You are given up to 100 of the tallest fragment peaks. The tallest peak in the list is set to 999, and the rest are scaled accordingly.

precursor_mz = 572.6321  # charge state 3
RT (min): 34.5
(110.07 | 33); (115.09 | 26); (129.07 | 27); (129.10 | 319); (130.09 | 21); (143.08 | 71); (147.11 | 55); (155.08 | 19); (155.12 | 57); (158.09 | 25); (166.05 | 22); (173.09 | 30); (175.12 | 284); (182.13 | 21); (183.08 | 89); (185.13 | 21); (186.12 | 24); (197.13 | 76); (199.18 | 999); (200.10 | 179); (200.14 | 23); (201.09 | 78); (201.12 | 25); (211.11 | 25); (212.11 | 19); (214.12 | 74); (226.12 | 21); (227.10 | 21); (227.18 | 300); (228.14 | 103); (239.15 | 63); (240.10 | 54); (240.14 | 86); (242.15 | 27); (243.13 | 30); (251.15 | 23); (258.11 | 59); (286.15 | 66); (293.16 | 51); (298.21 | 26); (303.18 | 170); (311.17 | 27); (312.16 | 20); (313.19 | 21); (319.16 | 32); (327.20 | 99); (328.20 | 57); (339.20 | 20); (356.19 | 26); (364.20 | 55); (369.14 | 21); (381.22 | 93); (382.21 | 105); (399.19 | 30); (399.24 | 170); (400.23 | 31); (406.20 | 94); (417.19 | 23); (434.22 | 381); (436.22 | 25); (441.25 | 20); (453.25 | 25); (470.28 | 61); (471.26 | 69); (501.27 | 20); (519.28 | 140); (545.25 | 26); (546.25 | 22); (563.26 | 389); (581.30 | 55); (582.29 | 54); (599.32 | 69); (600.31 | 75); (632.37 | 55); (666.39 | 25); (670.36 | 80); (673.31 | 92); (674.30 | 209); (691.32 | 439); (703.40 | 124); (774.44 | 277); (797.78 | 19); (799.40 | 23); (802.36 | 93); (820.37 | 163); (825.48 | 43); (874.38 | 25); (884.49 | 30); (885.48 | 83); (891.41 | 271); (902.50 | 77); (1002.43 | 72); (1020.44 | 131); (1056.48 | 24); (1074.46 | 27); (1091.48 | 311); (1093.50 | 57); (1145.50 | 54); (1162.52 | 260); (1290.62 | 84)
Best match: LLAQKAAEAEQEMQR, 0.99
PTMs: none | Formula: C71H122N22O25S | Calculated monoisotopic mass: 1714.8672 Da | Intensity explained: 62% | Source protein: Merlin (NF2, P35240) | Protein positions: 397-411 | Neutral mass: 1714.874 Da | Residues the ladder does not order: A7-E8
Peaks accounted for: 115.09 internal-AA-CO, 143.08 internal-AA, 158.09 y_1-NH3, 173.09 internal-AE-CO, 175.12 y_1, 183.08 internal-AE-H2O, 185.13 internal-LA, 199.18 a_2, 200.10 internal-AQ, 200.14 internal-KA, 201.09 internal-AE, 227.18 b_2, 240.10 internal-EQ-H2O, 258.11 internal-EQ, 286.15 y_2-NH3, 298.21 b_3, 303.18 y_2, 313.19 internal-LAQ, 328.20 internal-AQK, 399.24 internal-AQKA, 417.19 y_3-NH3, 434.22 y_3, 545.25 y_4-H2O, 546.25 y_9^2+, 563.26 y_4, 673.31 y_5-H2O, 674.30 y_5-NH3, 691.32 y_5, 802.36 y_6-H2O, 820.37 y_6, 874.38 y_7-NH3, 891.41 y_7, 1002.43 y_8-H2O, 1074.46 y_9-NH3, 1091.48 y_9, 1145.50 y_10-NH3, 1162.52 y_10, 1290.62 y_11

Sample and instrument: The biological source of the sample is Homo sapiens. For digestion, trypsin was used. Dissociation method: HCD.